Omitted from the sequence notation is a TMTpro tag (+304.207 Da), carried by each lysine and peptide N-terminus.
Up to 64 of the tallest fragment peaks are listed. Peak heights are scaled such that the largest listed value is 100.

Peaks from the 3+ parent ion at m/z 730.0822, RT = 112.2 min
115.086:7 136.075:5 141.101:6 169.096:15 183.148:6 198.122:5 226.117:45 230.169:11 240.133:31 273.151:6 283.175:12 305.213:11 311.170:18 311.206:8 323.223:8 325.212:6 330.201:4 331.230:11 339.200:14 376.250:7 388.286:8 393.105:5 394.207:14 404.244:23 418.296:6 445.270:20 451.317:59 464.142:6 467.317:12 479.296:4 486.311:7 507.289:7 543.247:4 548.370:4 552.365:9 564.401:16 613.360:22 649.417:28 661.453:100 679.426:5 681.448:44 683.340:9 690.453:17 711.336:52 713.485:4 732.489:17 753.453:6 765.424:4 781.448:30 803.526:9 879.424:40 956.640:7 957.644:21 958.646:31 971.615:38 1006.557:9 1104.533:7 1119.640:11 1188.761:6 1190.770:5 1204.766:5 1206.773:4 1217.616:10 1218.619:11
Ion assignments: 141.101 (int. PA-CO); 169.096 (int. PA); 198.122 (int. PQ-CO); 226.117 (int. PQ); 240.133 (int. APA); 305.213 (tag ion); 311.170 (int. PAAA); 331.230 (y(3)^2); 339.200 (int. PQI); 376.250 (b(1)); 394.207 (int. PAPQ); 445.270 (b(2)-H3PO4); 451.317 (y(1)); 486.311 (y(7)^2); 507.289 (int. PAPQI); 543.247 (b(2)); 564.401 (y(2)); 613.360 (b(4)-H3PO4); 661.453 (y(3)); 683.340 (a(4)); 711.336 (b(4)); 732.489 (y(4)); 781.448 (b(6)-H3PO4); 803.526 (y(5)); 879.424 (b(6)); 971.615 (y(7)); 1006.557 (b(8)-H3PO4); 1104.533 (b(8)); 1119.640 (b(9)-H3PO4); 1217.616 (b(9)); 1218.619 (b(9) 13C)
Ranked matches:
  AS[Phospho]PAPAPQIPAAAPLK | secure
Mods: phosphorylation on S2
Precursor error: -3.0 ppm
Explained intensity: 66%
Cleavages seen: 11 of 15
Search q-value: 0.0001
Precursor neutral mass: 2187.225 Da
Residues the ladder does not order: P3-A4, P5-A6, P7-Q8, P10-A11

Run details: Sample details: fraction: 7. Proteins were proteolysed with trypsin. Ions fragmented via HCD.